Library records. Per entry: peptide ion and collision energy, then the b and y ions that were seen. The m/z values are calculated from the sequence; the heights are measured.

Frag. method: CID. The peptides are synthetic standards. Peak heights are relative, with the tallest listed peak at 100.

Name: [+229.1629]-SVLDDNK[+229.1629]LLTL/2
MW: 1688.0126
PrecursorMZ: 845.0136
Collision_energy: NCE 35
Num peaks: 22
317.20 6 b1
346.23 2 y3
416.27 12 b2
459.32 3 y4
529.35 13 b3
580.84 1 y8++
615.86 20 b7++
644.38 38 b4
672.40 59 b8++
686.92 4 y10++
728.94 100 b9++
759.41 45 b5
779.47 62 b10++
816.58 21 y5
873.45 2 b6
930.62 36 y6
1045.65 26 y7
1160.67 8 y8
1230.71 2 b7
1273.76 6 y9
1343.79 1 b8
1372.82 3 y10

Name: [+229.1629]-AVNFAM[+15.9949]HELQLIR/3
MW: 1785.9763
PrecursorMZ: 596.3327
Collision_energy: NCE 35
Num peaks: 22
175.12 12 y1
288.20 12 y2
454.77 75 y7++
508.76 12 b7++
514.32 38 b3
528.29 25 y8++
529.35 38 y4
563.81 12 y9++
573.28 100 b8++
629.83 25 b9++
642.43 75 y5
661.39 50 b4
693.86 25 b10++
694.36 50 y11++
732.42 50 b5
743.90 25 y12++
750.40 25 b11++
771.47 75 y6
806.94 38 b12++
879.46 25 b6
908.53 50 y7
1055.57 12 y8

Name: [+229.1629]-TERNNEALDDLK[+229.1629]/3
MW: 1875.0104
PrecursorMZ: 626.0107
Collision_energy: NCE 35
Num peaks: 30
308.68 4 b3++
331.22 4 b1
365.71 4 b4++
376.28 25 y1
422.73 9 b5++
452.27 1 y6++
460.26 10 b2
487.25 44 b6++
489.36 89 y2
522.77 30 b7++
579.31 29 b8++
604.39 80 y3
616.36 6 b3
636.82 67 b9++
694.34 100 b10++
708.89 12 y10++
719.41 30 y4
730.40 1 b4
750.88 12 b11++
773.41 4 y11++
832.50 15 y5
844.45 3 b5
903.53 17 y6
973.49 4 b6
1032.58 2 y7
1044.53 3 b7
1146.62 2 y8
1157.61 2 b8
1272.64 2 b9
1387.67 3 b10

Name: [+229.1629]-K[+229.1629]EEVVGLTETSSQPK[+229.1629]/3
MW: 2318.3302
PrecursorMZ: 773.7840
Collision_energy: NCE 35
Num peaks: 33
344.71 1 y4++
358.74 2 b2++
376.28 10 y1
423.26 11 b3++
472.79 9 b4++
473.33 80 y2
522.33 13 b5++
550.84 18 b6++
587.43 1 b1
601.39 4 y3
607.38 18 b7++
657.91 13 b8++
688.42 16 y4
716.47 2 b2
722.43 24 b9++
802.44 2 y13++
816.47 16 b11++
845.51 4 b3
859.98 24 b12++
876.50 14 y6
924.01 100 b13++
944.58 6 b4
972.54 2 b14++
1005.54 7 y7
1043.65 7 b5
1100.67 3 b6
1106.59 7 y8
1213.76 5 b7
1276.69 3 y10
1314.80 1 b8
1375.76 6 y11
1443.85 1 b9
1603.87 2 y13